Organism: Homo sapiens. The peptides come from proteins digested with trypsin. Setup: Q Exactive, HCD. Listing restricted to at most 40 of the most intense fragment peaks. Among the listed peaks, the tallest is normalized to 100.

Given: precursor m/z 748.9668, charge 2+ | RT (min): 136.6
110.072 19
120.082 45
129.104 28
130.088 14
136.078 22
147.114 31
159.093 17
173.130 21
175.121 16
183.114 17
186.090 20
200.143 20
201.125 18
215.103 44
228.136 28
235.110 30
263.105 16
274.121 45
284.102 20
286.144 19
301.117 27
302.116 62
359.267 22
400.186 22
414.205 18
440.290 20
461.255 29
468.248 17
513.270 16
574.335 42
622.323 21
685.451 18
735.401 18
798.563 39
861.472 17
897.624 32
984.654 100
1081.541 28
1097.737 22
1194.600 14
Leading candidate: VDANLSVLNLVIVK (prob. 0.99)
Molecular formula: C68H121N17O20
Monoisotopic mass: 1495.8974 Da
Cleavages seen: 7 of 13
Protein: Small ribosomal subunit protein eS6 (RPS6, P62753)
Taxon: Homo sapiens
Neutral mass: 1495.919 Da
Marked peaks:
129.10 → y1-H2O
130.09 → y1-NH3
147.11 → y1
215.10 → b2
286.14 → b3
301.12 → internal DAN
359.27 → y3
400.19 → b4
440.29 → internal VLNL
513.27 → b5
897.62 → y8
984.65 → y9
1097.74 → y10